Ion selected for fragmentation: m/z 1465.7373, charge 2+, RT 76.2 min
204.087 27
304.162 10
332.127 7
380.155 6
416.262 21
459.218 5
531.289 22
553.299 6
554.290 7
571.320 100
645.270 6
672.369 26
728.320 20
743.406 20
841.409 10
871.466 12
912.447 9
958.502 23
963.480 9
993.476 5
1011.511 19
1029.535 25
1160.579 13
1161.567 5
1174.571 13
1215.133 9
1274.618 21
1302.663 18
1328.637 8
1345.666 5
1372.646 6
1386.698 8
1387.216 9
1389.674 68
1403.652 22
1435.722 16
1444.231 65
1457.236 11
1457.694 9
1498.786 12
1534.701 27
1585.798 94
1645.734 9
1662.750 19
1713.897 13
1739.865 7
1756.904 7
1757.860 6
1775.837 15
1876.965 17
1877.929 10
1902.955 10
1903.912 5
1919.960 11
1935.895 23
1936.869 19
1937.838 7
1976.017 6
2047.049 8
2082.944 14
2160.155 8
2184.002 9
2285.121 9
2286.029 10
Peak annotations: 1585.798 is y14, 1389.674 is y12, 531.289 is y4, 1274.618 is y11-H2O, 416.262 is y3, 728.320 is b8, 1011.511 is b11, 1174.571 is b12, 1160.579 is y10-H2O, 1919.960 is y16, 1457.236 is precursor-NH3^2+, 841.409 is b9, 1902.955 is y16-NH3, 912.447 is b10, 963.480 is y8, 1328.637 is b13-NH3, 1756.904 is y15, 1739.865 is y15-NH3, 1372.646 is y12-NH3, 553.299 is PGDIAV internal, 1161.567 is y10-NH3, 459.218 is b5, 1345.666 is b13
Likeliest peptide: DKGASPGDIAVYK[Carbamyl]PVPNSQGFLDDLQR
Estimated probability: 40%
Other contenders: anything else (60%)
Neutral mass: 2929.460 Da

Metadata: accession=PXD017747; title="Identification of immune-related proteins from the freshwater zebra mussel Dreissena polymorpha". organism=Dreissena polymorpha. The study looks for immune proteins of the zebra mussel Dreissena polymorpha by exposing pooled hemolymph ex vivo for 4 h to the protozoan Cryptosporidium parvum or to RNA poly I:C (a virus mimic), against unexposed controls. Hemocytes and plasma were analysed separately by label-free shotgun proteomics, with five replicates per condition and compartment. The peptides come from proteins digested with trypsin. Instrument for these spectra: Q Exactive HF.